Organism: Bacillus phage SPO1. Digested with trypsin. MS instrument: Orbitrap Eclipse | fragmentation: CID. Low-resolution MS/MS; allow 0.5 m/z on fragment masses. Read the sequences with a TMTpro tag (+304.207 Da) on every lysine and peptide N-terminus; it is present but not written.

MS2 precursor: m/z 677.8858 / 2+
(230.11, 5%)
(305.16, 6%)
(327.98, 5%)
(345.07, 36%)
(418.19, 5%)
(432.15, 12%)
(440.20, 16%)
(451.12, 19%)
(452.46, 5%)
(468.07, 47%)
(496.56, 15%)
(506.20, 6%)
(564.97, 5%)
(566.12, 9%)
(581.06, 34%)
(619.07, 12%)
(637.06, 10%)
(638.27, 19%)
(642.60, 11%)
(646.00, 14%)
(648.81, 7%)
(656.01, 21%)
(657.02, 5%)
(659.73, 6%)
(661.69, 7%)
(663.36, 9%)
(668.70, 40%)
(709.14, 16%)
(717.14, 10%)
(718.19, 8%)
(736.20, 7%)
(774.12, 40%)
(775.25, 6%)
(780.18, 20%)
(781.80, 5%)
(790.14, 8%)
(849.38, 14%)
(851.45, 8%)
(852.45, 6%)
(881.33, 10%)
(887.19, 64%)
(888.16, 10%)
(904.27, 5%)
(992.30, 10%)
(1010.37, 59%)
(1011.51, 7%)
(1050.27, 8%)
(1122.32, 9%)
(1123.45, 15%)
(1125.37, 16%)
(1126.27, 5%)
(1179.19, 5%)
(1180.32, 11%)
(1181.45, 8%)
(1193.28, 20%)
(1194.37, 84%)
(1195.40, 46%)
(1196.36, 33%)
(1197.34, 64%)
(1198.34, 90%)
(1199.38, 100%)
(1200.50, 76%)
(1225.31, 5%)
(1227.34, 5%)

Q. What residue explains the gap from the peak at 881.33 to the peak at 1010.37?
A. Gap: 129.04 | Match: glutamate (E) | Residue mass: 129.04

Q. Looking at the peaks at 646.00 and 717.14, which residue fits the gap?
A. Peak-to-peak difference 71.14; matches alanine (A), residue mass 71.04.

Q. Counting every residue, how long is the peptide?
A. Its length is 10 residues.

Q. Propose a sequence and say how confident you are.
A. {"YLGAATEIGR": "99%"}

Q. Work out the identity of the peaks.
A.
327.98  y3-NH3
345.07  y3
440.20  a1
468.07  b1
581.06  b2
638.27  b3
646.00  y6
668.70  precursor-H2O++
709.14  b4
717.14  y7
774.12  y8
775.25  y8 iso1
780.18  b5
881.33  b6
887.19  y9
888.16  y9 iso1
992.30  b7-H2O
1010.37  b7
1011.51  b7 iso1
1123.45  b8
1180.32  b9
1181.45  b9 iso1